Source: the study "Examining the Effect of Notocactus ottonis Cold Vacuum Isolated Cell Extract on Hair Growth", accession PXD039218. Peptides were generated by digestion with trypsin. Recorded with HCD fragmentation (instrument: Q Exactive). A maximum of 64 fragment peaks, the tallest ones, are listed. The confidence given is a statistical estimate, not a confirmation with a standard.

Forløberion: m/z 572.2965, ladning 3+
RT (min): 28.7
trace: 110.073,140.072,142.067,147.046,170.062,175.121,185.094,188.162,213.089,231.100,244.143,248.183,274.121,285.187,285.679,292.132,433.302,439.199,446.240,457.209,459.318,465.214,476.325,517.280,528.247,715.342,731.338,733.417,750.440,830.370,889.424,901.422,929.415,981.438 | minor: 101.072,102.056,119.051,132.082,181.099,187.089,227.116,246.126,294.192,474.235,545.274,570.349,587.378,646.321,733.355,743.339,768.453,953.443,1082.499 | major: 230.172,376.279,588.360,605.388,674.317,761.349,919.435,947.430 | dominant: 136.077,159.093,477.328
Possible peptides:
1) SRTEAESWYQTK[TMT6plex] (almost certain)
Modifications: a TMT 6/10/11-plex tag on K12; Monoisotopic mass: 1713.8525 Da; Precursor mass error: +8.8 ppm; Bonds covered: 9 of 11
Fragment assignments: [(376.279, "y(1) +K[TMT6plex]"), (477.328, "y(2) +T"), (605.388, "y(3) +Q"), (768.453, "y(4) +Y"), (244.143, "b(2) +SR"), (474.235, "b(4) +TE"), (545.274, "b(5) +A"), (674.317, "b(6) +E"), (761.349, "b(7) +S"), (947.430, "b(8) +W"), (459.318, "y(2)-H2O"), (587.378, "y(3)-H2O"), (588.360, "y(3)-NH3"), (294.192, "y(3)-H2O^2"), (750.440, "y(4)-H2O"), (227.116, "b(2)-NH3"), (457.209, "b(4)-NH3"), (528.247, "b(5)-NH3"), (743.339, "b(7)-H2O"), (929.415, "b(8)-H2O"), (465.214, "b(8)-H2O^2"), (446.240, "a(4)"), (517.280, "a(5)"), (646.321, "a(6)"), (733.355, "a(7)"), (919.435, "a(8)"), (213.089, "int. TE-H2O"), (231.100, "int. TE"), (246.126, "int. SW-CO"), (274.121, "int. SW"), (292.132, "int. YQ"), (101.072, "imm Q"), (102.056, "imm E"), (136.077, "imm Y"), (159.093, "imm W"), (230.172, "cleaved tag")]